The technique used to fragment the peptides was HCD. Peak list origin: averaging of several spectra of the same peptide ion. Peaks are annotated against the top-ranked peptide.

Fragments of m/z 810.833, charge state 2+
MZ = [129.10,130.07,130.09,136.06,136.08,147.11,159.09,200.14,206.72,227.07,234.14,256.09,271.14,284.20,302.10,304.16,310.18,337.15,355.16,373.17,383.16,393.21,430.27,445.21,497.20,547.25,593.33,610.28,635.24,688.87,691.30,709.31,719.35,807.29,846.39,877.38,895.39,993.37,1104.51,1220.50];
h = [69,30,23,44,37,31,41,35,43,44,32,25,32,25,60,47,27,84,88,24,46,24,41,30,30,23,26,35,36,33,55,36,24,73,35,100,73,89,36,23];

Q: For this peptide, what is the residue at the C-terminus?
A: That is lysine (K).

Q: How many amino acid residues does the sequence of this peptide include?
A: 14 residues in total.

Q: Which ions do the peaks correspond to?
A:
147.11	y1 +K
310.18	y2 +Y
635.24	y5 +GST(+79.97)
807.29	y7 +GD
993.37	y8 +W
1220.50	y10 +NI
302.10	b3 +EDG
129.10	y1-H2O
130.09	y1-NH3
393.21	y3-H3PO4
709.31	y7-H3PO4
355.16	y7-H3PO4++
895.39	y8-H3PO4
227.07	b2-H2O
383.16	b4-H2O
610.28	b6-H2O
271.14	internal GVN
136.08	imm(Y)
159.09	imm(W)

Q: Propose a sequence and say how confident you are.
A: EDGVNIWGDGST(+79.97)YK
Assignment confidence: fairly high
Lower-ranked matches: EDGVNIWGDGS(+79.97)TYK (very low)

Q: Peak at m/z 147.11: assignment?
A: The ion y1 gives the peak at m/z 147.11; it corresponds to the last residue (K), charge 1+.

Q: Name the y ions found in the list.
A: y1, y2, y5, y7, y8 and y10.

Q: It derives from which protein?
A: Argininosuccinate synthase (argG, P0A6E4), residues 120 to 133.